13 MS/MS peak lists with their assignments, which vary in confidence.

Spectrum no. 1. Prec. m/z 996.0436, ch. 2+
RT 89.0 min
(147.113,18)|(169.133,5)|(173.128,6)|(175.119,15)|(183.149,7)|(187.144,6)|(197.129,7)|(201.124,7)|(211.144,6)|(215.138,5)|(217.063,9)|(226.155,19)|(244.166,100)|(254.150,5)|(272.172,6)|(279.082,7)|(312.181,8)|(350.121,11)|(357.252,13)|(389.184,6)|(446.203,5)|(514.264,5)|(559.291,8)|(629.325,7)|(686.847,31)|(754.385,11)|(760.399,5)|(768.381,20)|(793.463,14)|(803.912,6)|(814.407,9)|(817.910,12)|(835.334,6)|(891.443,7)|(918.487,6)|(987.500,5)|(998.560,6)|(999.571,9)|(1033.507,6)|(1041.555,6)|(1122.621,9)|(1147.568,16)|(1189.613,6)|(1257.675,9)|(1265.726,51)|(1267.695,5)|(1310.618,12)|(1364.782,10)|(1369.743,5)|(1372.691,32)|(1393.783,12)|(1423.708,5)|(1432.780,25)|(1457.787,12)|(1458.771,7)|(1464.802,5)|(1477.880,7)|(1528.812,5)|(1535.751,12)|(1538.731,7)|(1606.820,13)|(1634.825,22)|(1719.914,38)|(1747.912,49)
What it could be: {"IGPYQPNVPVGIDYVIPK plus a sodium ion in place of a proton (+21.982 Da), site not determined": "uncertain, 40%", "none of these": "uncertain, 60%"}
Fragment assignments: y1 147.113, y2-H2O 226.155, y2 244.166, internal PVG 254.150, y3 357.252, internal PYQ 389.184, internal GPYQ 446.203, b5 559.291, y10 1122.621, b13 1372.691, y13 1432.780, b14 1535.751, a15 1606.820, b15 1634.825, a16 1719.914, b16 1747.912

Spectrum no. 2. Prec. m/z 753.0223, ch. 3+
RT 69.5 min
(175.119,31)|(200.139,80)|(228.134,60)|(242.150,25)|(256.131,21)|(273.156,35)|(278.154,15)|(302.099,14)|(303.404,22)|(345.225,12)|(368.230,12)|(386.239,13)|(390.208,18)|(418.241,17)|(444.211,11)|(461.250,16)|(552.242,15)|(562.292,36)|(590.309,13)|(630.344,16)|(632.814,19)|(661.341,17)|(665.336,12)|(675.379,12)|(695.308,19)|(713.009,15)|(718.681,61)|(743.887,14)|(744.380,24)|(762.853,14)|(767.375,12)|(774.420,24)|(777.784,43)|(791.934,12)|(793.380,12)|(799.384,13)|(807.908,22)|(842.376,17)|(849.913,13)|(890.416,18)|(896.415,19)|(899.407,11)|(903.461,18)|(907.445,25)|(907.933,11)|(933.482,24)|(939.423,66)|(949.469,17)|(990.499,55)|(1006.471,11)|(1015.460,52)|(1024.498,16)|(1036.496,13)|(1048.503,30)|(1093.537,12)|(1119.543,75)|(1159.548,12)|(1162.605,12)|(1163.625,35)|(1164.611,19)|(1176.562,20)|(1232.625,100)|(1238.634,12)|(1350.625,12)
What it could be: {"AGDTVSYVIC(pam)QDGSNLTASQR with an M+1 precursor": "secure, 98%"}
Molecular formula: C92H150N28O36S
Cleavages seen: 11 of 20
Species: Homo sapiens
Order not shown by the fragments: A1-V5, S6-V8, G13-N15, S19-Q20
Fragment assignments: y1 175.119, y3 390.208, b5 444.211, y4 461.250, y5 562.292, y6 675.379, b8 793.380, y9 933.482, y10 1048.503, y11-NH3 1159.548, y11 1176.562, y12 1350.625

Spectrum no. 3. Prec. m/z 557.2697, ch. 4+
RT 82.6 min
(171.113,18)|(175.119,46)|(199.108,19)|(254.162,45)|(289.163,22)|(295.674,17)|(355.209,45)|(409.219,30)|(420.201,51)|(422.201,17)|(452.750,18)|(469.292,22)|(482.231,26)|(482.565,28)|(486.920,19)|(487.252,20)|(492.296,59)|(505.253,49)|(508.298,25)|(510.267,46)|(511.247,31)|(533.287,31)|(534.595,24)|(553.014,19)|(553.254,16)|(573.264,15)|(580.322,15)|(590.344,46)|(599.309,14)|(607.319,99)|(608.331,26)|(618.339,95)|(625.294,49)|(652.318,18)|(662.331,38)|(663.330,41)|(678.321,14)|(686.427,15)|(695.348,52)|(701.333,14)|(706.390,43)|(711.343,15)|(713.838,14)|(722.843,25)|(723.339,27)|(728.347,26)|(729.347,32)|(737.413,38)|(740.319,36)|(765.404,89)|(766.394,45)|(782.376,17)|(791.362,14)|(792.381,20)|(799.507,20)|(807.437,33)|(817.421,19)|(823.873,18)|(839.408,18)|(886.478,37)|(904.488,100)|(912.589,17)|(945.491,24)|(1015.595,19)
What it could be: not identified

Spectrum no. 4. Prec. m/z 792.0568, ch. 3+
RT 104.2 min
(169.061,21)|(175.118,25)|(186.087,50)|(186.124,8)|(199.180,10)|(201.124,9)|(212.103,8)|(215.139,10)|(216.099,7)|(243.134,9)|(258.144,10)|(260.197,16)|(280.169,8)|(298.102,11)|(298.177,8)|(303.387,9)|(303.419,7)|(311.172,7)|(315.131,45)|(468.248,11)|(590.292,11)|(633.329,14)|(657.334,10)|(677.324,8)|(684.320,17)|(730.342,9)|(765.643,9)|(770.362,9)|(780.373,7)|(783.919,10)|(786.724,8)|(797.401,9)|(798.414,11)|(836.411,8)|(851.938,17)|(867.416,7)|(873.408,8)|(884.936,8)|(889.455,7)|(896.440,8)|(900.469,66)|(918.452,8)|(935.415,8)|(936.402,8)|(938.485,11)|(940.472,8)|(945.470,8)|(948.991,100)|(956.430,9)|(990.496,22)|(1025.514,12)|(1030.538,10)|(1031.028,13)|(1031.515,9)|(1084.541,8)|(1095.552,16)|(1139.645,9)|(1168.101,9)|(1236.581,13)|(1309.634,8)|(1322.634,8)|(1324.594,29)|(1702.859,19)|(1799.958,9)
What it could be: unassigned

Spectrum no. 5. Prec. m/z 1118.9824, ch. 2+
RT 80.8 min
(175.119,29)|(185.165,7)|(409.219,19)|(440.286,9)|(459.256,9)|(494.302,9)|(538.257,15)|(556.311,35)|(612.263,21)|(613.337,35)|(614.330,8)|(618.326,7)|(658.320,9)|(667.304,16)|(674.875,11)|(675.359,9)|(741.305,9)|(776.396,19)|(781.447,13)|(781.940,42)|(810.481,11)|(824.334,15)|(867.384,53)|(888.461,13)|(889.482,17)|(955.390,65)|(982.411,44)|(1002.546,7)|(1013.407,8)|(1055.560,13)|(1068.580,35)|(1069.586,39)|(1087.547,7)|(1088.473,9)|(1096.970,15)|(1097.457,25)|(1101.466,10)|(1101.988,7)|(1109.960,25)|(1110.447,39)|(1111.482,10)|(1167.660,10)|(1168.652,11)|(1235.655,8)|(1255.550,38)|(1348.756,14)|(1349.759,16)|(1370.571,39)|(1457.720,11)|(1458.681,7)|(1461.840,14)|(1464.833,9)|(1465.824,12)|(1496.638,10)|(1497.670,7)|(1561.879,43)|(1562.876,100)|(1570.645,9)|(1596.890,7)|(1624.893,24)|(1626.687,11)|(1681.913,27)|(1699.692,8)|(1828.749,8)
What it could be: {"VIDFDENTALDDAEEESFR and a sodium ion in place of a proton (+21.982 Da), position not fixed by the fragments": "probable, 90%"}
Species: Homo sapiens
Fragment assignments: y1 175.119, a2 185.165, y3 409.219, y4 538.257, b5 612.263, y5 667.304, b6 741.305, y7 867.384, y16^2 955.390, y8 982.411, b11 1255.550, b12 1370.571, y13 1496.638, b14 1570.645, b15 1699.692, b16 1828.749

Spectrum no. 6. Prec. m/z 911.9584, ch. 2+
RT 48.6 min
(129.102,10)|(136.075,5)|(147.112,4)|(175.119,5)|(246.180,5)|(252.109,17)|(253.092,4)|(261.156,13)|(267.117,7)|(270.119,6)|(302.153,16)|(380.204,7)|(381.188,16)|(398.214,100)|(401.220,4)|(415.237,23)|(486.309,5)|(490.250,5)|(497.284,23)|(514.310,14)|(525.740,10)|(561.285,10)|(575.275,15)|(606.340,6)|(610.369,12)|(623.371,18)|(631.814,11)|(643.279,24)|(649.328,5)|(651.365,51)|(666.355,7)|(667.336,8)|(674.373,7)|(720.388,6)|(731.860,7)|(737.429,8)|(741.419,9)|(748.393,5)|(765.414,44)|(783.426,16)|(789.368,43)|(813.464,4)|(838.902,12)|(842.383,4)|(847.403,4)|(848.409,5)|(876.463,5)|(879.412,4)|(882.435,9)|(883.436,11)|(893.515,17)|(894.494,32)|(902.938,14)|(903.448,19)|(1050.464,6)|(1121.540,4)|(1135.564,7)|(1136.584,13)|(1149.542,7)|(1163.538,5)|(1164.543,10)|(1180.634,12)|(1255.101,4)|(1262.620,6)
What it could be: {"RNEQN(deam)GAAAHVIAEDVK": "probable, 90%", "RN(deam)EQNGAAAHVIAEDVK": "outside chance, 5%"}
Molecular formula: C75H123N25O28
Error: +2.9 ppm
Cleavages seen: 9 of 16
Species: Homo sapiens
Order not shown by the fragments: R1-N5, G6-A8, A9-H10
Fragment assignments for the first candidate: y1-H2O 129.102, y1 147.112, y2 246.180, y4 490.250, b10^2 525.740, y5 561.285, b11^2 575.275, b12^2 631.814, b5 643.279, b13^2 667.336, y6 674.373, b14^2 731.860, b15^2 789.368, b16^2 838.902, b8 842.383, parent-H2O^2 902.938, parent-NH3^2 903.448, b10 1050.464, a11 1121.540, b11 1149.542, y12 1180.634, b12 1262.620

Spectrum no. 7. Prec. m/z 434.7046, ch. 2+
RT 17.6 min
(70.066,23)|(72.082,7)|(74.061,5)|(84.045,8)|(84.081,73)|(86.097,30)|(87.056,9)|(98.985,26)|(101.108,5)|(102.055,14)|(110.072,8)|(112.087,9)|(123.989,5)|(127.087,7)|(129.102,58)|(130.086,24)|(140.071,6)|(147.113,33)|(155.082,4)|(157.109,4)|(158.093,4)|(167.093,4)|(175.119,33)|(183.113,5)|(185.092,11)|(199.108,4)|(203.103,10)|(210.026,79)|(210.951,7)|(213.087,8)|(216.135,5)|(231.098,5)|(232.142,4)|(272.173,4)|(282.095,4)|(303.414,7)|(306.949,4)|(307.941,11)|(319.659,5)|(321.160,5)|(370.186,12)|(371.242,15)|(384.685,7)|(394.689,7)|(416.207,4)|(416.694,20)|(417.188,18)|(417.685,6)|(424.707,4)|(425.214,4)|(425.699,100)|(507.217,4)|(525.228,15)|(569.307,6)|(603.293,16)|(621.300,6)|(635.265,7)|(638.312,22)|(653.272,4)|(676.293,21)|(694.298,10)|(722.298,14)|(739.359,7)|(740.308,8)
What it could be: {"ETINC(triox)LK": "uncertain, 55%", "none of these": "uncertain, 45%"}
Fragment assignments: imm E-H2O 84.045, imm K-NH3 84.081, imm L/I 86.097, imm N 87.056, imm K 101.108, a1 102.055, y1-H2O 129.102, y1-NH3 130.086, y1 147.113, a2 203.103, b2-H2O 213.087, b2 231.098, y5^2 319.659, y6^2 370.186, parent-H2O^2 425.699, y4-H2O 507.217, y4 525.228, y5 638.312, a6 694.298, b6 722.298, y6 739.359

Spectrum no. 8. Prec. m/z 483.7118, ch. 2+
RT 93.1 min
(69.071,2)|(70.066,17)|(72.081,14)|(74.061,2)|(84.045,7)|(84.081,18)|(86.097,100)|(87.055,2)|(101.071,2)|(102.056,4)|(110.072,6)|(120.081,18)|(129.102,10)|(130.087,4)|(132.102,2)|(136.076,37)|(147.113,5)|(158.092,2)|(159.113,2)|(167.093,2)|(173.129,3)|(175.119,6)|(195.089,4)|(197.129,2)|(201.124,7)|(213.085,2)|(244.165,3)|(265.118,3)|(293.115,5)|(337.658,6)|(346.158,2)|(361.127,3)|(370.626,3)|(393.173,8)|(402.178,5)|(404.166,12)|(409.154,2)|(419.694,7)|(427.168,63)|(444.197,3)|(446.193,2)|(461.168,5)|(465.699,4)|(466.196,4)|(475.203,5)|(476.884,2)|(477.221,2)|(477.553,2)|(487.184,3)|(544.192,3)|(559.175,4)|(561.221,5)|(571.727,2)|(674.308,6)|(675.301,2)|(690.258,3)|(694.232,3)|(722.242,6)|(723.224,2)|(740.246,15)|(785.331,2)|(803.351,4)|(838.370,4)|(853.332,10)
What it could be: {"YELDYIL plus a calcium ion in place of two protons (+37.947 Da), site not determined": "favoured, 75%", "none of these": "outside chance, 25%"}
Fragment assignments: imm E-H2O 84.045, imm L/I 86.097, imm E 102.056, y1 132.102, imm Y 136.076, a2 265.118, b2 293.115, parent-NH3^2 475.203, b4 559.175, y4 561.221, y5 674.308, b5 722.242, y6-H2O 785.331, y6 803.351

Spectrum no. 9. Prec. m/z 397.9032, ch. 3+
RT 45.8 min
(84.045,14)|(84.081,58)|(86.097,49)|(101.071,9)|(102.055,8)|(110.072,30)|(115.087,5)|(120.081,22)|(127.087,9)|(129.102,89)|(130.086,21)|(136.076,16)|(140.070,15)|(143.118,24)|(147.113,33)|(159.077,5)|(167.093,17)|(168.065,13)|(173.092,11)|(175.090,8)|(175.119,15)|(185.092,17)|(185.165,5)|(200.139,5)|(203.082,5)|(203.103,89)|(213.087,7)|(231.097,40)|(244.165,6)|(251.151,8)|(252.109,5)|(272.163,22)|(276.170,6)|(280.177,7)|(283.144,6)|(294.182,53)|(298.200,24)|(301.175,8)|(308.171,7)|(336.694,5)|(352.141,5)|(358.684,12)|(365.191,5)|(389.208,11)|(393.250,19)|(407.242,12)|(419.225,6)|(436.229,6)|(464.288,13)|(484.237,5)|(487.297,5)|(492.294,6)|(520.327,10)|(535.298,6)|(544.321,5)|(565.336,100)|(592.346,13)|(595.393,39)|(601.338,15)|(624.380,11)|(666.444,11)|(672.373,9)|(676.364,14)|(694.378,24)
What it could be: {"(cam)-HLVLAGGSKPR": "outside chance, 35%", "none of these": "favoured, 65%"}
Fragment assignments: imm K-NH3 84.081, imm L/I 86.097, imm H 110.072, a1 167.093, y1 175.119, a2 280.177, y6^2 301.175, b2 308.171, y7^2 336.694, b3 407.242, y4 487.297, b4 520.327, y5 544.321, y6 601.338, y7 672.373

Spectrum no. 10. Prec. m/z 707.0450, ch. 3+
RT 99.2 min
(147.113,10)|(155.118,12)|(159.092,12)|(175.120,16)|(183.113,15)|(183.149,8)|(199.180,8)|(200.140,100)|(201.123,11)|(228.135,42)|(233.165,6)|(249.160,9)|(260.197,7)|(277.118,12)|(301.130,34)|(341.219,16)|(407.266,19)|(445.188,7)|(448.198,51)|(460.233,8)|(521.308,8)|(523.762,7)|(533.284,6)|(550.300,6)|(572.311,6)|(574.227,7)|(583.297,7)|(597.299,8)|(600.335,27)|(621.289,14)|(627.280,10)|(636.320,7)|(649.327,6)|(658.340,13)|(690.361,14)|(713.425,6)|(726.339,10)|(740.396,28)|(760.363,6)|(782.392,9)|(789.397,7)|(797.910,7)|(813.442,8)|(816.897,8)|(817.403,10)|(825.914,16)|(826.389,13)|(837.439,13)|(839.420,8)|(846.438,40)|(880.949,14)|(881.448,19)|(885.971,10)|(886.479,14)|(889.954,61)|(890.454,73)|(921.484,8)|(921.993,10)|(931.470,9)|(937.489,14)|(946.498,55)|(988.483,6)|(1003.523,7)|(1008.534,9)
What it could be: {"NLISPDLGVVFLNVPENLK plus a calcium ion in place of two protons (+37.947 Da), site not determined": "uncertain, 40%", "none of these": "uncertain, 60%"}
Fragment assignments: y1 147.113, internal IS-H2O 183.113, a2 200.140, internal IS 201.123, b2 228.135, y2 260.197, b3 341.219, y5 600.335, y14-NH3^2 789.397, y14^2 797.910, y7 813.442, y15-H2O^2 837.439, y15^2 846.438, y16-H2O^2 880.949, y16-NH3^2 881.448, y16^2 889.954, y16^2+i 890.454, y17-H2O^2 937.489, y17^2 946.498

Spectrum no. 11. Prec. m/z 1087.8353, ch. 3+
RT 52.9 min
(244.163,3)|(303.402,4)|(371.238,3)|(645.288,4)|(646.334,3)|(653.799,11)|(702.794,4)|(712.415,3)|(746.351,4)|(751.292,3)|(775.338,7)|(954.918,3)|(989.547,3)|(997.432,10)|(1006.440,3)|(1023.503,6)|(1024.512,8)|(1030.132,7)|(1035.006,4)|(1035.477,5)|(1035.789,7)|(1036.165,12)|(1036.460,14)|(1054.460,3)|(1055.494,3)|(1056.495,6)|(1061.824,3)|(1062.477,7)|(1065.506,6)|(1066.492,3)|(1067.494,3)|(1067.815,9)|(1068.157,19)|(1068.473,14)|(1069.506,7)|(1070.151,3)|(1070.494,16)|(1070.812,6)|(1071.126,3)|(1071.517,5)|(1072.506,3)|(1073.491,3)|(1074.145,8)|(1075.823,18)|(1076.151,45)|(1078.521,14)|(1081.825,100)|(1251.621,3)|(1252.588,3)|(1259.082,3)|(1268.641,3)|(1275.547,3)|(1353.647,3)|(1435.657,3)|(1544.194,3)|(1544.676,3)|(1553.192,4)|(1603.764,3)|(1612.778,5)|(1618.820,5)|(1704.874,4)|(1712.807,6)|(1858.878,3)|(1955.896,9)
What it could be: {"RPQYSNPPVQGEVMEGADNQGAGEQGRPVR with a calcium ion in place of two protons (+37.947 Da) (unlocalised)": "uncertain, 40%", "none of these": "uncertain, 60%"}
Fragment assignments: y3 371.238, y12-NH3^2 645.288, y12^2 653.799, y13-NH3^2 702.794, y6 712.415, b6 746.351, y15^2 775.338, y18^2 954.918, b19^2 1035.477, parent-H2O^3 1081.825, b24^2 1275.547, b12 1353.647, b29^2 1544.194, y29-NH3^2 1544.676, y29^2 1553.192, b15 1712.807, b18 1955.896

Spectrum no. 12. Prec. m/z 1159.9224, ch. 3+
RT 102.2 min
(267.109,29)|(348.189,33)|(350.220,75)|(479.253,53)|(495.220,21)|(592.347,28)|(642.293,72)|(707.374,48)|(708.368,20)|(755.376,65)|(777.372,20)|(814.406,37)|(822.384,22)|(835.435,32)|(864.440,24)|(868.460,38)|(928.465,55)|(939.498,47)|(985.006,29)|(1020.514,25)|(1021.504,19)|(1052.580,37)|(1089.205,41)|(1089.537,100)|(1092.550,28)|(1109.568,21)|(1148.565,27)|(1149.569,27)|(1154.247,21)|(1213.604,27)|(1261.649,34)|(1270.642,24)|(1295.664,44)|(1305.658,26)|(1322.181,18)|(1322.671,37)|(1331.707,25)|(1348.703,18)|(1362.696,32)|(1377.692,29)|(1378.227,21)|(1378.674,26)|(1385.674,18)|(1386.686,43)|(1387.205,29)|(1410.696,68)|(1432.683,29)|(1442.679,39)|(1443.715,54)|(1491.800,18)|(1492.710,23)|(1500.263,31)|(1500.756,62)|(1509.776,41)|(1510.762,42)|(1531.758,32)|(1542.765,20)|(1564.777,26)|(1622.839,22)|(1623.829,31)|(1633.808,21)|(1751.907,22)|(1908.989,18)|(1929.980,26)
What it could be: unidentified

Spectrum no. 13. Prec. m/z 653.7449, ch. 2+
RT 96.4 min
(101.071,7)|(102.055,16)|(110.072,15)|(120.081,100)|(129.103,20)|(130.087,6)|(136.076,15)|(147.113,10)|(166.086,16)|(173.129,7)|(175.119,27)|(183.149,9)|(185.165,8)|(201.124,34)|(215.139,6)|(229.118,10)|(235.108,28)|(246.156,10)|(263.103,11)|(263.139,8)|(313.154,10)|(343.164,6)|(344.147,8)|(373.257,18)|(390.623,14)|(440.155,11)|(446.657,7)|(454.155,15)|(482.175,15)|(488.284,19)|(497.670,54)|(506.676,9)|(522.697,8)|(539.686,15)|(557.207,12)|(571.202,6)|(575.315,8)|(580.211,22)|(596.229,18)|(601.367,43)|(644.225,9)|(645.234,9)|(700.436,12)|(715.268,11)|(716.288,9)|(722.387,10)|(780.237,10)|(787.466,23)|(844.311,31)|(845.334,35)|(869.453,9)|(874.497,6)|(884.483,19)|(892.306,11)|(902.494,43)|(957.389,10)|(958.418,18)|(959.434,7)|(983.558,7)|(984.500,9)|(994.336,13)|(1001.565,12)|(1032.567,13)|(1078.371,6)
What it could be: {"DLDAPDDVDFF + a calcium ion in place of two protons (+37.947 Da) (site open)": "favoured, 75%", "none of these": "outside chance, 25%"}
Fragment assignments: imm F 120.081, y1 166.086, a2 201.124, b2 229.118, y2 313.154, b3 344.147, parent-NH3^2 645.234, b7 780.237, y7 892.306, b9 994.336, y9 1078.371

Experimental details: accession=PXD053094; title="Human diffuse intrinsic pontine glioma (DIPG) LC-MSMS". Sample organism: Homo sapiens. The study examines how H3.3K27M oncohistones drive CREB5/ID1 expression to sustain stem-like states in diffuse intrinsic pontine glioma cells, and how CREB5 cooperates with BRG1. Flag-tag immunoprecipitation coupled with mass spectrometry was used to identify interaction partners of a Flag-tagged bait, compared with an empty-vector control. enzyme=trypsin. Acquisition details: instrument Q Exactive HF, fragmentation HCD.